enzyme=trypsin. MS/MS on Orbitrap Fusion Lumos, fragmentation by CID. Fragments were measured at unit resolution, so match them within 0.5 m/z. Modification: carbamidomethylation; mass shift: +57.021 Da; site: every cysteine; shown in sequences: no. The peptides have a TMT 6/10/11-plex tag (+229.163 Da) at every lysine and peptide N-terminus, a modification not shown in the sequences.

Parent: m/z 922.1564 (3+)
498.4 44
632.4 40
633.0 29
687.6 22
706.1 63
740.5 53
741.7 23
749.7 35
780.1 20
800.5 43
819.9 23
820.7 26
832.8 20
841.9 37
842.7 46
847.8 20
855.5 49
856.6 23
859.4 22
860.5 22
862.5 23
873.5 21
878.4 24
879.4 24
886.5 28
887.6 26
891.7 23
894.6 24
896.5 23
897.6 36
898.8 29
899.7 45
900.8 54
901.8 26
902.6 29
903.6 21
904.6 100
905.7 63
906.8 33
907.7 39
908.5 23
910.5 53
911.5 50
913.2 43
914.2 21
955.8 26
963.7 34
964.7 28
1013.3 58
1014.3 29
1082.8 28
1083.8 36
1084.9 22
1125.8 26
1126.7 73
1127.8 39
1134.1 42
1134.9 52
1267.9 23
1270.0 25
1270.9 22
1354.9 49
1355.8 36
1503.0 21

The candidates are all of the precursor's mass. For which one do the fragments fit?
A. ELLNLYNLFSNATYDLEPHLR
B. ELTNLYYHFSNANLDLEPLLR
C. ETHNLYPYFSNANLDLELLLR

B, ELTNLYYHFSNANLDLEPLLR.

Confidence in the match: high, 99%
Matched peaks:
y4 498.4
b8^2 632.4
b4 687.6
b9^2 706.1
y6 740.5
y6 iso1 741.7
b10^2 749.7
b5 800.5
y14^2 819.9
b12^2 841.9
y7 855.5
y7 iso1 856.6
b14^2 955.8
b6 963.7
b15^2 1013.3
y9 1082.8
b7 1126.7
b7 iso1 1127.8
b17^2 1134.1
y11 1267.9
y12 1354.9
y12 iso1 1355.8